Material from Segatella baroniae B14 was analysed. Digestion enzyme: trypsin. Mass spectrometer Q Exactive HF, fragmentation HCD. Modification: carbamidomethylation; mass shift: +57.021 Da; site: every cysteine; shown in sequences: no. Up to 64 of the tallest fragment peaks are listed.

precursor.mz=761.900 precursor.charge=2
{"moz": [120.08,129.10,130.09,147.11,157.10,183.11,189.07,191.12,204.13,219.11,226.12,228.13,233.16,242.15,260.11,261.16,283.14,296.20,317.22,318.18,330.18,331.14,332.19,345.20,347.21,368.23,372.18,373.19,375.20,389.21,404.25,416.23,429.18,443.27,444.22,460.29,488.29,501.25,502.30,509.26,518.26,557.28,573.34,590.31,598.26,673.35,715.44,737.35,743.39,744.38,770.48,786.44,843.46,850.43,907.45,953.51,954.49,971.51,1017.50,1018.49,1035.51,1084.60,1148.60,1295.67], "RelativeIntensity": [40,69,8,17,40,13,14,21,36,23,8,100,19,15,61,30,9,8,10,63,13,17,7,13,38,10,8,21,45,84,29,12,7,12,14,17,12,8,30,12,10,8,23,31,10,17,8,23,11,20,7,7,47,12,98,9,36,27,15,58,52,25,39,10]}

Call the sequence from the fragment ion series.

The neutral mass is 1521.785 Da for the 2+ precursor at m/z 761.900.

Start at 19.018 (water plus a proton) and follow the y series from the C-terminus:
y1 147.11: +128.09 = K
y2 204.13: +57.02 = G
y3 317.22: +113.09 = L/I
y4 404.25: +87.03 = S
y(n) 590.31: +186.06 = a gap that could be W, or A + D, or E + G
y(n) 737.35: +147.04 = M(+15.99)
y(n) 850.43: +113.08 = L/I
y(n) 907.45: +57.02 = G
y(n) 1035.51: +128.06 = Q
y(n) 1148.60: +113.09 = L/I
y(n) 1295.67: +147.07 = F
Remaining mass between the last y ion and MH+: 227.12 = a gap that could be A + R, or L/I + N, or Q + V

The b series goes from the N-terminus, and its starting value is a proton (1.007):
b(n) 157.10: +156.09 = a gap that could be R, or G + V
b(n) 228.13: +71.03 = A
b(n) 375.20: +147.07 = F
b(n) 488.29: +113.09 = L/I
b(n) 786.44: +298.15 = a gap of unknown composition

These steps get as far as {156.09}AFLQGLM[+15.9949]{186.06}SLGK, leaving the gaps open. Mass does not tell L from I, so L stands for either.

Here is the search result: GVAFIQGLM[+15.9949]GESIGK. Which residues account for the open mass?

- GV: calculated 156.090, observed 156.09
- GE: calculated 186.064, observed 186.06
Total: 1521.786 Da calculated, 1521.785 Da from the precursor.

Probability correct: 99%
Interpreted peaks: 147.11 -> y1; 204.13 -> y2; 317.22 -> y3; 404.25 -> y4; 590.31 -> y6; 737.35 -> y7; 850.43 -> y8; 907.45 -> y9; 1035.51 -> y10; 518.26 -> y10(2+); 1148.60 -> y11; 1295.67 -> y12; 157.10 -> b2; 228.13 -> b3; 375.20 -> b4; 488.29 -> b5; 786.44 -> b8; 130.09 -> y1-NH3; 673.35 -> y7-CH4SO; 843.46 -> y9-CH4SO; 971.51 -> y10-CH4SO; 1017.50 -> y10-H2O; 1018.49 -> y10-NH3; 509.26 -> y10-H2O(2+); 1084.60 -> y11-CH4SO; 129.10 -> a2; 347.21 -> a4; 460.29 -> a5; 191.12 -> internal AF-CO; 219.11 -> internal AF; 242.15 -> internal IQ; 332.19 -> internal AFI; 120.08 -> imm F